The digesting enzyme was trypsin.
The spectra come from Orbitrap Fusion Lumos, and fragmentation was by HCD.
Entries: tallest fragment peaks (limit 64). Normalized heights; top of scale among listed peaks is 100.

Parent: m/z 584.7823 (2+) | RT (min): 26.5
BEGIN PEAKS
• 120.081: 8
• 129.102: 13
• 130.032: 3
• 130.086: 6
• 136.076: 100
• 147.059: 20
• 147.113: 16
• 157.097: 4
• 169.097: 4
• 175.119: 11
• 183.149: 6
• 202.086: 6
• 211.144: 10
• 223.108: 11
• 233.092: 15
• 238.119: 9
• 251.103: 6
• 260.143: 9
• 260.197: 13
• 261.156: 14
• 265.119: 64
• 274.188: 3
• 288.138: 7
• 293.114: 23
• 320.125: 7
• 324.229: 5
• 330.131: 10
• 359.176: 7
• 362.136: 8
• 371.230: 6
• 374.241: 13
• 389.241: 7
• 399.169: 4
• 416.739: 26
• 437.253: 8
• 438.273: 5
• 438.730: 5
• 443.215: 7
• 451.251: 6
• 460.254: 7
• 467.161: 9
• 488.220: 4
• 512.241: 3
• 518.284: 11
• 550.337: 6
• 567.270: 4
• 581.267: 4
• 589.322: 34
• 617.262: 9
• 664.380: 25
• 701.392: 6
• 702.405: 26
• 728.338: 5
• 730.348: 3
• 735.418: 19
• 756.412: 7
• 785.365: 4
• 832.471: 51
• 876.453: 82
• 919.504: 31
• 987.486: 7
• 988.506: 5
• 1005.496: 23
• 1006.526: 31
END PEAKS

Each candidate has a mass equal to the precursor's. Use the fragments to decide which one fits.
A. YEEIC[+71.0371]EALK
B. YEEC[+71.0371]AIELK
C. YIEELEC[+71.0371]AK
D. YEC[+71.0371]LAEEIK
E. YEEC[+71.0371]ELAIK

D; YEC[+71.0371]LAEEIK. b and y ions that find a matching peak: 6 for A, 7 for B, 2 for C, 11 for D and 6 for E.

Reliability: 90%
Labelled peaks: y1-H2O = 129.102; y1-NH3 = 130.086; imm(Y) = 136.076; y1 = 147.113; internal C[+71.0371]L-CO = 260.143; y2 = 260.197; a2 = 265.119; internal C[+71.0371]L = 288.138; b2 = 293.114; internal AEE = 330.131; internal C[+71.0371]LA = 359.176; y3-H2O = 371.230; y3 = 389.241; y7^2 = 438.730; internal LAEE = 443.215; b3 = 467.161; internal EC[+71.0371]LA = 488.220; y4 = 518.284; y5 = 589.322; y6 = 702.405; y7 = 876.453; y8-H2O = 987.486; y8 = 1005.496